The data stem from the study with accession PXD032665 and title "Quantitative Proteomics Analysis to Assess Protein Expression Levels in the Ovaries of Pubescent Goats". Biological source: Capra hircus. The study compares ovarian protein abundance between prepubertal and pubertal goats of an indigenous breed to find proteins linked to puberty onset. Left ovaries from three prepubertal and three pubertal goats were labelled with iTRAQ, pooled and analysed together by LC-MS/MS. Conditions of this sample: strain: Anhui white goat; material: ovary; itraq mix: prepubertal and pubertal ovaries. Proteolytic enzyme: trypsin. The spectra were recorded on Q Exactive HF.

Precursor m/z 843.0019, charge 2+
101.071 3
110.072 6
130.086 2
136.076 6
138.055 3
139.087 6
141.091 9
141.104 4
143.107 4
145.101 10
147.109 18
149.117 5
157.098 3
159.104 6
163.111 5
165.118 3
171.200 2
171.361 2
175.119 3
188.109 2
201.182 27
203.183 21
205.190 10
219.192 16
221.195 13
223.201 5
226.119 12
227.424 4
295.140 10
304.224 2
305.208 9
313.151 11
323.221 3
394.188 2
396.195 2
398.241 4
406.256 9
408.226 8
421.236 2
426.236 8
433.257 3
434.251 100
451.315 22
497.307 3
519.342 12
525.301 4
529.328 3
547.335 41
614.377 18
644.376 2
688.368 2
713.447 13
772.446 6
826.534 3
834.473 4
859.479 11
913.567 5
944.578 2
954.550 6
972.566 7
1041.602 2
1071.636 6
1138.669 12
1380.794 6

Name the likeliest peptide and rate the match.
1. (itraq8)-ELPQSIVYK(itraq8): near certain, 99%

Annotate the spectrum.
y1 = 451.32, y2 = 614.38, y3 = 713.45, y4 = 826.53, y5 = 913.57, y6 = 1041.60, y7 = 1138.67, b1 = 434.25, b2 = 547.34, b4 = 772.45, b5 = 859.48, b6 = 972.57, b7 = 1071.64, b2-H2O = 529.33, b6-H2O = 954.55, a1 = 406.26, a2 = 519.34, int PQ = 226.12, int PQS-H2O = 295.14, int PQS = 313.15, int PQSIV = 525.30, imm. Q = 101.07, imm. Y = 136.08